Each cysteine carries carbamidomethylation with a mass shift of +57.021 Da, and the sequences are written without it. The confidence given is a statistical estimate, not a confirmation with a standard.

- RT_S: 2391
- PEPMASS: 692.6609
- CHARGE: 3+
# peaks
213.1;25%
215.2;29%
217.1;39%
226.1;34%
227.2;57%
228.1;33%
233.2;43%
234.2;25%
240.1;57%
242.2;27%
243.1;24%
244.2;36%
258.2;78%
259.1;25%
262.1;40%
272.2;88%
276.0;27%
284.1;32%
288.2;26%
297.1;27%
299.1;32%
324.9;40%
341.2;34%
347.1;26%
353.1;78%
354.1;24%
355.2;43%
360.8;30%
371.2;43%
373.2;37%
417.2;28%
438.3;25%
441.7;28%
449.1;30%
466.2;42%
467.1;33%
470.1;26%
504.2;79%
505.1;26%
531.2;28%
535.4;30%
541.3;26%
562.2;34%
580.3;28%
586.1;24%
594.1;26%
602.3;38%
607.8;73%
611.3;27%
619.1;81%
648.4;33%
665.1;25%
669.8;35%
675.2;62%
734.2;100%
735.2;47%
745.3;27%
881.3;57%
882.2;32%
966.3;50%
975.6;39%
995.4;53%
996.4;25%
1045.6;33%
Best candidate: EQLIQVSGPENFDDSNAGR, probability 99%
Theoretical neutral mass: 2074.9556 Da
Cleavages seen: 9 of 18
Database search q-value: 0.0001
Measured neutral mass: 2074.961 Da
Fragment annotation: 258.2 b2, 371.2 b3, 417.2 y4, 504.2 y5, 505.1 y5 isotope, 541.3 b10++, 611.3 y11++, 619.1 y6, 734.2 y7, 735.2 y7 isotope, 881.3 y8, 882.2 y8 isotope, 995.4 y9, 996.4 y9 isotope

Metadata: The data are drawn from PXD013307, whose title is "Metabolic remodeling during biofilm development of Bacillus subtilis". The origin of the sample is Bacillus subtilis subsp. subtilis NCIB 3610 = ATCC 6051 = DSM 10. Recorded for this sample: strain: NCIB 3610; material: pellicle biofilm cells; time: 28 h. Cleavage enzyme: trypsin. Fragmentation was done with HCD. Fragment tolerance: 0.5 m/z.